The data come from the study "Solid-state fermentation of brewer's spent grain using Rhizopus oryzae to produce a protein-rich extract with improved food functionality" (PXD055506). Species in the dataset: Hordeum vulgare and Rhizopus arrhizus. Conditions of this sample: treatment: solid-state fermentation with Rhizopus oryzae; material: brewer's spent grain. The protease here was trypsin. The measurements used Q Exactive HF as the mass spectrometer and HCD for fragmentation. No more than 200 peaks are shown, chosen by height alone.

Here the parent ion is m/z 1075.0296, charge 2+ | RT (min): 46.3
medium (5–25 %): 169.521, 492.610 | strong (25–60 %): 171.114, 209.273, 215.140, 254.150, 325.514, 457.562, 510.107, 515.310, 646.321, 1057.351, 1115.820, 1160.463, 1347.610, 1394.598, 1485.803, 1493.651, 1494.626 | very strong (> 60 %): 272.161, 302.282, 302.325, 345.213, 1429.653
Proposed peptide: LTGITGIVNGM(+15.99)DVSEWDPTK (confidence 90%)
Theoretical neutral mass: 2148.0409 Da
Intensity explained: 41%
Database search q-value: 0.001
Measured neutral mass: 2148.045 Da
Residues whose order the peaks leave open: L1-T2, I4-I7, N9-E15, W16-D17, P18-K20
Peak assignments:
* 215.140 = b2
* 254.150 = b3-H2O
* 272.161 = b3
* 345.213 = y3
* 646.321 = y5
* 1394.598 = y12
* 1429.653 = y13-CH4SO
* 1493.651 = y13